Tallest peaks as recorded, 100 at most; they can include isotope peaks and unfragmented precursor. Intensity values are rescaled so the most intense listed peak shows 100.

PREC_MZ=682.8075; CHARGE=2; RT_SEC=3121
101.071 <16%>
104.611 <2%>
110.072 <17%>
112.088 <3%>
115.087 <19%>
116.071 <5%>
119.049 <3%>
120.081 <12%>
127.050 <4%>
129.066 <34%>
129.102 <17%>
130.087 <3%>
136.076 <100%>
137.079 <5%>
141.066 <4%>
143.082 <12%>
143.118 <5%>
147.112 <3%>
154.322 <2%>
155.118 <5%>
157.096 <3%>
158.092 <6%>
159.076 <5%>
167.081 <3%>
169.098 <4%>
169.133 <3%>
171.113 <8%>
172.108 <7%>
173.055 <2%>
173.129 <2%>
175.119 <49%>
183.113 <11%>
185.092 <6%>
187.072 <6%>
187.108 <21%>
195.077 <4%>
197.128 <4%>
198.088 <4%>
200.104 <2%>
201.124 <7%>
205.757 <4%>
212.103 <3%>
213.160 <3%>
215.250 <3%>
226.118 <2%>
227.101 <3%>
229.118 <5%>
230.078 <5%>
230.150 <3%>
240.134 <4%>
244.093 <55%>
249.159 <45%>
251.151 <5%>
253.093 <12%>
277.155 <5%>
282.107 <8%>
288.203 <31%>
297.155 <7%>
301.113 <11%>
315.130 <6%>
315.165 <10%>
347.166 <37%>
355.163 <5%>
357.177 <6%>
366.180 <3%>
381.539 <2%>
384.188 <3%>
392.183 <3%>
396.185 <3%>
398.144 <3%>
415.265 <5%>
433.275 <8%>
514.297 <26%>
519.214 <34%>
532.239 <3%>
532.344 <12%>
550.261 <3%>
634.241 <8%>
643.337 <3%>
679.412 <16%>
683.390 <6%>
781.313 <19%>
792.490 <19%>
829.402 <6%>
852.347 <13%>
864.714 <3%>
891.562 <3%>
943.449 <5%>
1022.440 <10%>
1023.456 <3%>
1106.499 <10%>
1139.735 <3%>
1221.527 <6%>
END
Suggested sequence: GADVGLAFDGDGDR
Confidence in the match: high
Alternative assignments: none close
PTMs: none
Molecular formula: C56H85N17O23
Monoisotopic mass: 1363.6004 Da
Mass error: +0.0 ppm
Matched intensity: 32%
Bonds covered: 9 of 13
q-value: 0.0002
Order taken from the database: G1-A2, G5-L6, G10-D11, G12-D13
Fragment ions: 101.071 = a2, 112.088 = R-NH3 immonium, 120.081 = F immonium, 129.066 = b2, 158.092 = y1-NH3, 175.119 = y1, 230.078 = internal-GDG, 244.093 = b3, 347.166 = y3, 519.214 = y5, 634.241 = y6, 781.313 = y7, 852.347 = y8, 1022.440 = y10
Probably mixed in: IYDPSIHDYNGEEPELR (3+), giving 277.155 = b2, 288.203 = y2, 392.183 = b3, 514.297 = y4, 643.337 = y5, 829.402 = y7, 943.449 = y8

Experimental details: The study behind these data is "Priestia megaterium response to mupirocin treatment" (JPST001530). Taxonomy: Priestia megaterium NBRC 15308 = ATCC 14581. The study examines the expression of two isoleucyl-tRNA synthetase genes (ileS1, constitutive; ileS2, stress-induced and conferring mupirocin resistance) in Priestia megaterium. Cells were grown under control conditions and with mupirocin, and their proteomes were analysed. The sample: strain: NBRC 15308 (ATCC 14581). Enzyme used for proteolysis: trypsin. Run on Q Exactive.